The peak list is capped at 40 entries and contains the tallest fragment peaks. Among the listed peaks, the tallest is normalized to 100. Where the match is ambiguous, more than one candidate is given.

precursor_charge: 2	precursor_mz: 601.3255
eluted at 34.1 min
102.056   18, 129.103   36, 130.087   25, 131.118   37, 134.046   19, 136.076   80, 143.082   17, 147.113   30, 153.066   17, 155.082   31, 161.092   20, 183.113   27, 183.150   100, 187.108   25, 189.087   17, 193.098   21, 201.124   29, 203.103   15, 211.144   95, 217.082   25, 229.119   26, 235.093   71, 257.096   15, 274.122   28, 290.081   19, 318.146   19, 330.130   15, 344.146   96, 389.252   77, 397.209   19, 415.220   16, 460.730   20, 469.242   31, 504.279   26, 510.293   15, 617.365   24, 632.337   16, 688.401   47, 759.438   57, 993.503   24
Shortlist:
* IDDVAALDK[GG]K	secure, 99%
PTMs: a diglycine remnant of ubiquitin on K9
Elemental formula: C51H88N14O19
Calculated monoisotopic mass: 1200.6350 Da
Bonds covered: 8 of 9
From protein: Glycogen phosphorylase, liver form (PYGL, P06737)
Location: 716-725
Organism: Homo sapiens
Ion assignments: y1-H2O (129.10), y1-NH3 (130.09), y1 (147.11), a2 (201.12), b2 (229.12), DDV internal (330.13), b3 (344.15), y2 (389.25), y3 (504.28), y4 (617.37), y5 (688.40), y6 (759.44)

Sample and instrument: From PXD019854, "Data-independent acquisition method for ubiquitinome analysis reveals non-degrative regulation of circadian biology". The biological material was derived from Homo sapiens. Proteins were cut into peptides with trypsin. The spectra come from Q Exactive, and fragmentation was by HCD.